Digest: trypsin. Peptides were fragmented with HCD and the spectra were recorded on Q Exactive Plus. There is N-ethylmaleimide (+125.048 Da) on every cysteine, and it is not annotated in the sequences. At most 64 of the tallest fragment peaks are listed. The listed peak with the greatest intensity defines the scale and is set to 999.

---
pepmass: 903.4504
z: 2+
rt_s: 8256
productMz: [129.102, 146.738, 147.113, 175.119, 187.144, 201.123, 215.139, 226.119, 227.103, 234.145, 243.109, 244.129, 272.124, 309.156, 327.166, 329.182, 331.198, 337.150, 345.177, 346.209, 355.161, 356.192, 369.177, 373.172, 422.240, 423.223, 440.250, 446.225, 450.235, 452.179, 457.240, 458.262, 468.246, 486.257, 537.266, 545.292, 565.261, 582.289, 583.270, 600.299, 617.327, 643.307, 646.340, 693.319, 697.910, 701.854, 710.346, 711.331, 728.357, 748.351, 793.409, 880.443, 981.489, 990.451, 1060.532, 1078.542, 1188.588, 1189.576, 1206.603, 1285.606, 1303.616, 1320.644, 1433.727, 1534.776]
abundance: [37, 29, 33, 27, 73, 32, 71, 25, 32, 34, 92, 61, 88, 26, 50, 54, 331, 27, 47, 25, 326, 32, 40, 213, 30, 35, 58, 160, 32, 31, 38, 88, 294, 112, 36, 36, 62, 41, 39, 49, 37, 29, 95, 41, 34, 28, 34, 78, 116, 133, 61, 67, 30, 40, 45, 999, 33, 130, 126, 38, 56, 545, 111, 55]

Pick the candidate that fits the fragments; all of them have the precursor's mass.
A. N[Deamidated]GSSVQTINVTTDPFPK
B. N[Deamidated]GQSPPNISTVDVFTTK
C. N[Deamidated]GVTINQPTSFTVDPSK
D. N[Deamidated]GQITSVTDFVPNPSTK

Answer: C
Counting the matched b and y ions gives 1 for A, 1 for B, 19 for C and 2 for D.

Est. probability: 98%
Peak identities: y10 = 1078.542 | y12 = 1320.644 | y3 = 331.198 | b4-H2O = 355.161 | b5-H2O = 468.246 | b4 = 373.172 | y4 = 446.225 | y11-NH3 = 1189.576 | y11 = 1206.603 | b7 = 728.357 | b5 = 486.257 | y13 = 1433.727 | y6 = 646.340 | int NQ = 243.109 | a5 = 458.262 | b3 = 272.124 | b7-NH3 = 711.331 | int TI-CO = 187.144 | int TI = 215.139 | y8 = 880.443 | a3 = 244.129 | y7 = 793.409 | y12-NH3 = 1303.616 | y14 = 1534.776 | int TIN = 329.182 | int QPT = 327.166 | b6 = 600.299 | a4 = 345.177 | y10-H2O = 1060.532 | b6-H2O = 582.289 | b6-NH3 = 583.270 | int TINQ = 457.240 | y1-H2O = 129.102 | y5 = 545.292 | b7-H2O = 710.346 | y2 = 234.145 | y1 = 147.113 | y11-H2O = 1188.588 | int VT = 201.123 | int INQ = 356.192 | y9 = 981.489 | int QPT-H2O = 309.156 | int QP = 226.119